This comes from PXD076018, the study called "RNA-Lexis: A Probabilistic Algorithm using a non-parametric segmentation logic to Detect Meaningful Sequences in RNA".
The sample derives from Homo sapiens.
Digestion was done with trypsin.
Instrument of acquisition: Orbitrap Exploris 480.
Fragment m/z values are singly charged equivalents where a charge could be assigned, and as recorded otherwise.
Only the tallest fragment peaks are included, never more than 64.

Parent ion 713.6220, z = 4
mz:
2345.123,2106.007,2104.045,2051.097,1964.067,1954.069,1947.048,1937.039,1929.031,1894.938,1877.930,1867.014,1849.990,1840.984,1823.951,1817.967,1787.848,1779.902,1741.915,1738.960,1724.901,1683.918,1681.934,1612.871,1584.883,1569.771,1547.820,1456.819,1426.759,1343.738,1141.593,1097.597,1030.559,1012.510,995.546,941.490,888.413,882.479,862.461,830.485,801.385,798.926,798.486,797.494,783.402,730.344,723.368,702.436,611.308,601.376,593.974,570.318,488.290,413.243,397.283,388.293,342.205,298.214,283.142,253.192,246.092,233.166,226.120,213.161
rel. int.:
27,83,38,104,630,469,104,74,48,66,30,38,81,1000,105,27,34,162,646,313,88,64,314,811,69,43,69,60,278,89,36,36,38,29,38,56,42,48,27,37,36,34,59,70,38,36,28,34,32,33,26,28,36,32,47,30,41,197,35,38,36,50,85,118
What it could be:
* VLEEVC(+57.02)ASPQGPGALFVQSHLEDLKK (confidence 0.99)
Mods: carbamidomethylation on C6 | Formula: C126H203N33O40S | Monoisotopic mass: 2850.4586 Da | Explained intensity: 31% | Cleavages seen: 14 of 25 | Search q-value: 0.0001 | From protein: RRP12-like protein (RRP12, Q5JTH9) | Position in protein: 794-819 | Taxon: Homo sapiens | Order taken from the database: V1-L2, E4-V5, G13-A14, F16-V17, Q18-D23, L24-K26
Ions assigned: 213.161 b(2), 226.120 internal-PGA, 283.142 internal-PQG, 342.205 b(3), 388.293 y(3), 488.290 internal-LFVQ, 570.318 b(5), 730.344 b(6), 801.385 b(7), 888.413 b(8), 1097.597 y(9), 1141.593 y(21)²⁺, 1343.738 y(11), 1456.819 y(12), 1584.883 y(14), 1681.934 y(15), 1738.960 y(16), 1849.990 y(17)-NH3, 1867.014 y(17), 1947.048 y(18)-NH3, 1964.067 y(18), 2051.097 y(19)